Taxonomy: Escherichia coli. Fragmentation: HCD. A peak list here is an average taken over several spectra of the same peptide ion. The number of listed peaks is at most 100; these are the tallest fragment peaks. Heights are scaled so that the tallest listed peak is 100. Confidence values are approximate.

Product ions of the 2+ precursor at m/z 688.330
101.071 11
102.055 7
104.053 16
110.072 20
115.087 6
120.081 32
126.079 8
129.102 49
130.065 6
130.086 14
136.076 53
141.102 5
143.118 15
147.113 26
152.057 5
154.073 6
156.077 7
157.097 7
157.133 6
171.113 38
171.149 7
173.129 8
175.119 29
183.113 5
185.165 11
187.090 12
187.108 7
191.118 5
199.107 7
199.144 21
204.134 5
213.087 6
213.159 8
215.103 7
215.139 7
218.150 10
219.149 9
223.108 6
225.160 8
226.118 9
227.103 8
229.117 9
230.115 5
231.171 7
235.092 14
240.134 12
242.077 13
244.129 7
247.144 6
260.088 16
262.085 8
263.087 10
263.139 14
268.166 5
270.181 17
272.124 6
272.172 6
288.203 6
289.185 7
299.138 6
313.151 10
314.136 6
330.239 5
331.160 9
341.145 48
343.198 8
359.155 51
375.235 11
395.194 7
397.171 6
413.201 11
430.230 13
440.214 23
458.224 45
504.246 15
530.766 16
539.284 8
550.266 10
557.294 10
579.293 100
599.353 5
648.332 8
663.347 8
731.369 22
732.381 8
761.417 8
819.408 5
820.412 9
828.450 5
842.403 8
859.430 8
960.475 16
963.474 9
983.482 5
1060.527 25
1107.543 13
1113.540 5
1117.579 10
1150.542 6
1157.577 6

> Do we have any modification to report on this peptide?
The answer is no.

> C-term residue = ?
That is arginine (R).

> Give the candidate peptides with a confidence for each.
MSPPSDLSADSIR, very strong

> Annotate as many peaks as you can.
104.053 is imm M; 175.119 is y1; 288.203 is y2; 375.235 is y3; 530.766 is y10 2+; 579.293 is y11 2+; 648.332 is y6; 761.417 is y7; 963.474 is y9; 1060.527 is y10; 1157.577 is y11

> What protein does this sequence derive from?
Glucose-6-phosphate 1-dehydrogenase (zwf, P0AC53), residues 249 to 261.

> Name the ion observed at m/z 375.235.
Ion: y3. m/z: 375.235. Corresponds to the last 3 residues (SIR), charge 1+.

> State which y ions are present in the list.
y1, y2, y3, y6, y7, y9, y10 and y11.

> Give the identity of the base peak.
You are looking at y11 2+ at m/z 579.293, which corresponds to the last 11 residues (PPSDLSADSIR), charge 2+.